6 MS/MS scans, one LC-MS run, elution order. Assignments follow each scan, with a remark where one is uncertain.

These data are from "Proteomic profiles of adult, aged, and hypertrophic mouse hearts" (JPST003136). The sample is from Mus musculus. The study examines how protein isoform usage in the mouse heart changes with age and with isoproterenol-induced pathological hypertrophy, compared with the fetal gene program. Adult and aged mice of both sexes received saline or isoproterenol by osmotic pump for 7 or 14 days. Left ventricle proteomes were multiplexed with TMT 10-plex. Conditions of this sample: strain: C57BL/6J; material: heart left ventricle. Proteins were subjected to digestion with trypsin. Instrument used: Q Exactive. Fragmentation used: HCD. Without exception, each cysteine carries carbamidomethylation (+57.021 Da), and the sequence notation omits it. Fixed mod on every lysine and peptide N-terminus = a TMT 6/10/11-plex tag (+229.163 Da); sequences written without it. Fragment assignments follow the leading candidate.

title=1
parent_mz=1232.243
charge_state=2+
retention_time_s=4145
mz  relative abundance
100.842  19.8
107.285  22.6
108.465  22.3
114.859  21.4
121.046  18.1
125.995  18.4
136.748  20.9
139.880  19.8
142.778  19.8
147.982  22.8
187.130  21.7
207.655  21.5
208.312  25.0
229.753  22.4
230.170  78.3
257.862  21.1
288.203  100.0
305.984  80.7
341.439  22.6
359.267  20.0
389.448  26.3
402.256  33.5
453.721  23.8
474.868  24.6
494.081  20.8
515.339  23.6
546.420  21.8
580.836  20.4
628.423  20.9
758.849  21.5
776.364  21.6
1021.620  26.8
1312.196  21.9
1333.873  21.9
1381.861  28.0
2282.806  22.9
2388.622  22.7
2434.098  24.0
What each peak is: whole tag 230.170; y2 288.203; b2 402.256; b3 515.339; b4 628.423; b15-H2O(2+) 1021.620
Peptide matches: {"ATLILQIVDKPSPPQDIR at M+1": 0.60}

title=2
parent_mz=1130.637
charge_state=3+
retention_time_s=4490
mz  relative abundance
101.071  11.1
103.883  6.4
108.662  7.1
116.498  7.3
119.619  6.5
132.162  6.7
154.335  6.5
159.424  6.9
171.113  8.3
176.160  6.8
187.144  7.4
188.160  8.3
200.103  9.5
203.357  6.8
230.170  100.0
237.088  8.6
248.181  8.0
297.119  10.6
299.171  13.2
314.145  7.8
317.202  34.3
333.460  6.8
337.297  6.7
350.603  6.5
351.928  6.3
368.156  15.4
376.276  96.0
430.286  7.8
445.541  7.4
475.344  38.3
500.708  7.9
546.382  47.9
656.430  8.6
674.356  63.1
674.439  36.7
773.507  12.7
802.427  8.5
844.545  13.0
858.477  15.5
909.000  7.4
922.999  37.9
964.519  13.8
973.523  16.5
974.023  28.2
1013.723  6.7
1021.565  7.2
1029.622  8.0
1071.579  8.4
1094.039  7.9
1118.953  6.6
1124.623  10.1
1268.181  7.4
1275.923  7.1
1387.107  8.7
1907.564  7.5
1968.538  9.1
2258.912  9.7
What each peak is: Imm-Q 101.071; internal AV 171.113; internal AQ 200.103; whole tag 230.170; internal ALN 299.171; internal AQN 314.145; b1 317.202; y1 376.276; b2 430.286; y2 475.344; y3 546.382; y4-H2O 656.430; b4 674.356; y4 674.439; y5 773.507; b13(2+) 802.427; y6 844.545; b6 858.477; b15(2+) 922.999; b16-H2O(2+) 964.519; b16(2+) 973.523; b16(2+) M+1 974.023; y8 1029.622; b18-H2O(2+) 1071.579
Peptide matches: {"SLEDALNRTSSVTLQTITAQNAAVQAVK at M+2": 0.98}
Chemical formula: C139[13C]8H253N39[15N]2O49

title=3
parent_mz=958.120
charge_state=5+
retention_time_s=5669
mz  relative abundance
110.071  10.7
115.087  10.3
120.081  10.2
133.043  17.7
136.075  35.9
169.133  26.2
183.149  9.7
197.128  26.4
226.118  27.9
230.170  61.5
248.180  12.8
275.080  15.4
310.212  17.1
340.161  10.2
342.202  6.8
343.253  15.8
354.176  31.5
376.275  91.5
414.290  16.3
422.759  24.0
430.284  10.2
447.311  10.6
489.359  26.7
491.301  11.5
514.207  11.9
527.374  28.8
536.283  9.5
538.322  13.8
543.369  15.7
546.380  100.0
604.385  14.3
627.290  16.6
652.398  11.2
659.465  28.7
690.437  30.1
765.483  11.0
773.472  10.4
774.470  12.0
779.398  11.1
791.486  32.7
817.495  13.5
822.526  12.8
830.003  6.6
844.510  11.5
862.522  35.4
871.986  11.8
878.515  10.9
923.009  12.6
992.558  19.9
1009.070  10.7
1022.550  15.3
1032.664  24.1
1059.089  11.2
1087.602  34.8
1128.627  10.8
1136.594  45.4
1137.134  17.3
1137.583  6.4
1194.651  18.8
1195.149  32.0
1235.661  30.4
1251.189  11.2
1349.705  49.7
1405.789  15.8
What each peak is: Imm-C(cam) 133.043; Imm-Y 136.075; internal PV-CO 169.133; internal PV 197.128; internal PQ 226.118; whole tag 230.170; internal CGG 275.080; internal LPV 310.212; internal NPQ 340.161; internal LLD 342.202; b1 343.253; internal PQQ 354.176; y1 376.275; b2 414.290; y2 489.359; internal PQQC 514.207; b3 527.374; internal PVLLD 538.322; y3 546.380; internal PQQCL 627.290; y9(2+) 652.398; y4 659.465; b4 690.437; y11(2+) 765.483; b5-H2O 773.472; b5-H2O M+1 774.470; b5 791.486; y5 822.526; y12(2+) 830.003; b6-H2O 844.510; b6 862.522; b7 1022.550; y7 1032.664; y16(2+) 1059.089; y17(2+) 1087.602; y18-NH3(2+) 1128.627; b9 1136.594; y18(2+) 1137.134; y19(2+) 1194.651; y19(2+) M+1 1195.149; b10 1235.661; y20(2+) 1251.189; b11 1349.705; y23(2+) 1405.789
Peptide matches: {"LALYTACGGVNPQQCLPVLLDVGTNNEELLRDPLYIGLK at M+1": 0.90, "LALYTACGGVNPQQ(deam)CLPVLLDVGTNNEELLRDPLYIGLK": 0.05}
Chemical formula: C208[13C]8H352N52[15N]2O63S2

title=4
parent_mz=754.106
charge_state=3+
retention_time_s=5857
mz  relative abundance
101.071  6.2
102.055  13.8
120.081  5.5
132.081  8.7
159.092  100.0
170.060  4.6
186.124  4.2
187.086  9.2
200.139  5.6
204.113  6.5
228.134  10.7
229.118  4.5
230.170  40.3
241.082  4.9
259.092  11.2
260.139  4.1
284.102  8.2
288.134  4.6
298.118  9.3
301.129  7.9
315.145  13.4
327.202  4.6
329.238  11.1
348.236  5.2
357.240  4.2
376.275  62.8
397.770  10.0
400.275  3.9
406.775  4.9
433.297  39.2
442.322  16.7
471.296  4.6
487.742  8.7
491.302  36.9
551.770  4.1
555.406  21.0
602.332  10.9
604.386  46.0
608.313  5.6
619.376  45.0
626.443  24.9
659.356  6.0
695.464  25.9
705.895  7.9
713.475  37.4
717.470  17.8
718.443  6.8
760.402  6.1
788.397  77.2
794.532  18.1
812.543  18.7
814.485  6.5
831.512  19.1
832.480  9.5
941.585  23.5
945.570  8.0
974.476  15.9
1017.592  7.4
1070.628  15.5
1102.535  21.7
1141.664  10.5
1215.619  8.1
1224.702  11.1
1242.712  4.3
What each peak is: Imm-E 102.055; Imm-W 159.092; internal NL-CO 200.139; internal NL 228.134; internal VE 229.118; whole tag 230.170; internal EE-H2O 241.082; internal EE 259.092; internal TW-CO 260.139; internal TW 288.134; internal WN 301.129; b1 329.238; y1 376.275; b2 442.322; y2 491.302; b3 555.406; y3 604.386; b4 626.443; b5-H2O 695.464; b5 713.475; y4 717.470; b6-H2O 794.532; b6 812.543; y5-NH3 814.485; y5 831.512; b7 941.585; y6 1017.592; b8 1070.628; b9 1141.664; b10-H2O 1224.702; b10 1242.712
Peptide matches: {"VLLASVEEATWNLLDK at M+1": 0.99}
Chemical formula: C98[13C]8H173N21[15N]2O30

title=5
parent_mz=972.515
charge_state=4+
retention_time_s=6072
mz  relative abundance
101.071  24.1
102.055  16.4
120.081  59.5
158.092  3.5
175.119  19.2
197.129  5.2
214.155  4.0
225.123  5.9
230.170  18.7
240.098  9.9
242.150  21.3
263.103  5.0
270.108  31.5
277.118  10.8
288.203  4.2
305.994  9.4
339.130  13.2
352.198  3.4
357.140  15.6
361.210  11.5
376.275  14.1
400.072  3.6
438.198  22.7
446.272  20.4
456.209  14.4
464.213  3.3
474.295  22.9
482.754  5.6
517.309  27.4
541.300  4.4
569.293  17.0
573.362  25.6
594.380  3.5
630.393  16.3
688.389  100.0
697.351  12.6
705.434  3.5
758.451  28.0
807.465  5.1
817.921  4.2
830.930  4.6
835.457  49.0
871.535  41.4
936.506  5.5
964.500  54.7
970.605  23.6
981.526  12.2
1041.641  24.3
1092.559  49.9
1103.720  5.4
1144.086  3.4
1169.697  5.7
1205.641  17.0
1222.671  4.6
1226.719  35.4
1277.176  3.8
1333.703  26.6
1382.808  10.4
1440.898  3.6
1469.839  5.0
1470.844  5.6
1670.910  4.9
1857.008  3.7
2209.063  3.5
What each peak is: Imm-Q 101.071; Imm-E 102.055; Imm-F 120.081; y1-NH3 158.092; y1 175.119; internal QL-CO 214.155; whole tag 230.170; internal QL 242.150; internal DF 263.103; internal PGD 270.108; internal FE 277.118; y2 288.203; internal PGDS 357.140; b1 361.210; y4 446.272; internal PGDSV 456.209; b2 474.295; y5 517.309; internal PGDSVI 569.293; b3 573.362; y6 630.393; b4 688.389; y7 758.451; a5 807.465; b5 835.457; y8 871.535; a6 936.506; b6 964.500; y9 970.605; y10 1041.641; b7 1092.559; y11 1169.697; b8 1205.641; y12 1226.719; b9 1333.703; y14 1382.808; y15 1469.839; y15 M+1 1470.844; y17 1670.910
Peptide matches: {"MLVDFEQLQPGDSVIQNASNSGVGQAVIQIASALR at M+2": 0.50, "MLVDFEQLQPGDSVIQN(deam)ASNSGVGQAVIQIASALR at M+1": 0.35, "MLVDFEQLQPGDSVIQ(deam)NASNSGVGQAVIQIASALR at M+1": 0.10}

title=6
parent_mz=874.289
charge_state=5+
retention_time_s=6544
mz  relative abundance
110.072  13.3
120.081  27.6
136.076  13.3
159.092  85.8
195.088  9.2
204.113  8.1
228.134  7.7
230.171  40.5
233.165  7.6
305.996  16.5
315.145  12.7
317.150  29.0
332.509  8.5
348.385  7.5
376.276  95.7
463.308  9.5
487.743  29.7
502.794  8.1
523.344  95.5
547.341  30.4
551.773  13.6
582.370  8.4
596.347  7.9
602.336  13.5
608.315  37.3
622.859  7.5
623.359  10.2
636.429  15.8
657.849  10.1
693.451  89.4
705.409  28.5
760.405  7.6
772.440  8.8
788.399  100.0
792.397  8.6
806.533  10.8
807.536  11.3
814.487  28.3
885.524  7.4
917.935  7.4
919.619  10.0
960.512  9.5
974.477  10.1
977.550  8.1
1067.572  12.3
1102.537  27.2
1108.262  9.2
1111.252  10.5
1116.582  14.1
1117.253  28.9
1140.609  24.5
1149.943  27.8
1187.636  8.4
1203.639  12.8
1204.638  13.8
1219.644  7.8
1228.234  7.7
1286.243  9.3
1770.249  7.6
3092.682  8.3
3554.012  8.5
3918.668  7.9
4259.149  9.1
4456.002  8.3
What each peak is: Imm-H 110.072; Imm-F 120.081; Imm-W 159.092; internal GH 195.088; whole tag 230.171; internal WQ 315.145; y1 376.276; y2 523.344; b4 602.336; y3 636.429; y4 693.451; a6 760.405; b6 788.399; y5 806.533; y5 M+1 807.536; y6 919.619; b7 974.477; b8 1102.537; b28(3+) 1149.943; b29(3+) 1187.636
Peptide matches: {"GLSDGEWQLVLN(deam)VWGKVEADLAGHGQEVLIGLFK at M+1": 0.40, "GLSDGEWQLVLNVWGKVEADLAGHGQEVLIGLFK at M+2": 0.40, "GLSDGEWQLVLNVWGKVEADLAGHGQ(deam)EVLIGLFK at M+1": 0.10}